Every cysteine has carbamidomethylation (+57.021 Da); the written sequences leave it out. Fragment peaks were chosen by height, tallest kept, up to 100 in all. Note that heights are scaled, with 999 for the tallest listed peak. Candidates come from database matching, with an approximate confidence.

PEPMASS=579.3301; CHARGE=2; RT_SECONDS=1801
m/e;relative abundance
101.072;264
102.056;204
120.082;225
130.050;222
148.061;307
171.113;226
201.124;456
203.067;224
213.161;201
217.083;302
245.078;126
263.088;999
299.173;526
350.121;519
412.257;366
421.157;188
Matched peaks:
148.061	y1
263.088	y2
350.121	y3
421.157	y4
171.113	b2
299.173	b3
412.257	b4
130.050	y1-H2O
245.078	y2-H2O
203.067	SD internal
213.161	IV internal
101.072	imm. Q
102.056	imm. E
Interpretation: VAQLIVIASDE
Assignment confidence: 0.99
Mods: none
Theoretical neutral mass: 1156.6340 Da
Intensity explained: 82%
Source protein: Cartilage intermediate layer protein 1 (CILP, O75339)
Organism: Homo sapiens
Observed mass: 1156.646 Da
Termini: one end was not made by the enzyme
Residues the ladder does not order: V1-A2, I5-I7

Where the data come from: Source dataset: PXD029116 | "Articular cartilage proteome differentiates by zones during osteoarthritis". Sample species: Homo sapiens. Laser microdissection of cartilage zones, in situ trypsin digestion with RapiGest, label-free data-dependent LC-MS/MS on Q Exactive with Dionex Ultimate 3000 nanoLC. Sample conditions: material: articular cartilage; extract: deep zone. Proteolytic enzyme: trypsin. The data come from Q Exactive.